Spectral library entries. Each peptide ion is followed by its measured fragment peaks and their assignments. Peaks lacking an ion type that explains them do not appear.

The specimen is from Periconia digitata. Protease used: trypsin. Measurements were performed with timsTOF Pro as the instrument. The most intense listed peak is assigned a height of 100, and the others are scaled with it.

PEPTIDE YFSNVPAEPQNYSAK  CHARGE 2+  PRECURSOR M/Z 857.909
peak(283.138, 3)(int(SNV-H2O))  peak(301.149, 3)(int(SNV))  peak(448.220, 3)(int(FSNV))  peak(494.204, 1)(b4-H2O+)  peak(512.209, 3)(b4+)  peak(552.768, 2)(y10++)
peak(565.272, 1)(y5-NH3+)  peak(583.284, 14)(a5+)  peak(593.268, 6)(b5-H2O+)  peak(594.249, 13)(b5-NH3+)  peak(611.275, 55)(b5+)  peak(708.334, 2)(b6+)
peak(807.391, 23)(y7+)  peak(849.386, 5)(p-NH3++)  peak(891.392, 1)(b8-NH3+)  peak(908.415, 7)(b8+)  peak(936.429, 3)(y8+)  peak(1007.476, 6)(y9+)
peak(1086.526, 2)(y10-H2O+)  peak(1104.523, 100)(y10+)  peak(1317.647, 1)(y12+)  peak(1404.676, 1)(y13+)  peak(1714.797, 83)(p+)
Certainty: very high

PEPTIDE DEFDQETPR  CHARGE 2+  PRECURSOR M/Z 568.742
peak(244.092, 3)(int(DQ))  peak(272.171, 6)(y2+)  peak(502.253, 22)(y4+)  peak(507.165, 3)(b4+)  peak(613.286, 10)(y5-NH3+)  peak(630.313, 52)(y5+)
peak(635.229, 3)(b5+)  peak(727.325, 3)(y6-H2O+)  peak(728.316, 13)(y6-NH3+)  peak(745.341, 100)(y6+)  peak(764.271, 10)(b6+)  peak(865.319, 3)(b7+)
peak(874.394, 6)(y7-H2O+)  peak(875.401, 14)(y7-NH3+)  peak(892.407, 93)(y7+)
Certainty: very high

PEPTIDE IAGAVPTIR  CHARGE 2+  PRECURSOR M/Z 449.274
peak(242.150, 2)(b3+)  peak(285.188, 2)(a4+)  peak(299.170, 2)(int(AGAV))  peak(313.185, 2)(b4+)  peak(412.255, 3)(b5+)  peak(469.272, 3)(y4-NH3+)
peak(486.300, 37)(y4+)  peak(585.367, 15)(y5+)  peak(656.407, 6)(y6+)  peak(713.427, 100)(y7+)  peak(784.462, 89)(y8+)  peak(897.550, 2)(p+)
Certainty: very high

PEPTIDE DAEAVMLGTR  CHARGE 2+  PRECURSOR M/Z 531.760
peak(259.135, 1)(y2-NH3+)  peak(298.096, 1)(b3-H2O+)  peak(316.113, 12)(b3+)  peak(333.184, 17)(y3+)  peak(338.692, 1)(y6++)  peak(369.136, 6)(b4-H2O+)
peak(387.147, 28)(b4+)  peak(446.270, 28)(y4+)  peak(458.220, 3)(a5+)  peak(468.202, 1)(b5-H2O+)  peak(486.215, 10)(b5+)  peak(577.307, 79)(y5+)
peak(617.253, 7)(b6+)  peak(676.375, 81)(y6+)  peak(730.329, 3)(b7+)  peak(747.413, 100)(y7+)  peak(858.447, 7)(y8-H2O+)  peak(876.458, 45)(y8+)
peak(947.487, 2)(y9+)
Certainty: very high

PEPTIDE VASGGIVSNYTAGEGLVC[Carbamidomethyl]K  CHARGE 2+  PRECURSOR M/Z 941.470
peak(406.210, 1)(y3+)  peak(485.269, 2)(b6+)  peak(576.316, 3)(y5+)  peak(584.334, 5)(b7+)  peak(762.374, 4)(y7+)  peak(785.409, 1)(b9+)
peak(833.411, 3)(y8+)  peak(932.461, 2)(p-H2O++)  peak(934.459, 5)(y9+)  peak(1097.521, 2)(y10+)  peak(1211.567, 2)(y11+)  peak(1298.597, 5)(y12+)
peak(1397.669, 2)(y13+)  peak(1711.834, 6)(y17+)  peak(1881.925, 100)(p+)
Certainty: very high